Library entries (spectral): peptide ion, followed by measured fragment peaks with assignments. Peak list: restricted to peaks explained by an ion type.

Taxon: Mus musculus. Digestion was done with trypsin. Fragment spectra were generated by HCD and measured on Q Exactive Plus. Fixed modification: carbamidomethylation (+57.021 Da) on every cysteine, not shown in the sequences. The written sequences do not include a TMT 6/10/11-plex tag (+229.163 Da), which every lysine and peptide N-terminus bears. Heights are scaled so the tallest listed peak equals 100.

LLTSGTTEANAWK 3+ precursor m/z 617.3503
102.055 17 immonium E
158.092 11 AN-CO internal
159.091 25 immonium W
186.087 16 AN internal
230.169 81 cleaved tag
231.097 12 TE internal
273.167 7 y2-NH3^2+
315.258 9 a1
343.253 23 b1
376.274 100 y1
456.337 22 b2
557.384 23 b3
562.353 81 y2
633.390 24 y3
644.416 17 b4
701.437 24 b5
730.405 7 y4-NH3
747.432 17 y4
774.490 6 a6
784.474 14 b6-H2O
802.489 15 b6
885.519 15 b7-H2O
903.531 10 b7
1032.573 11 b8
Assignment confidence: 99%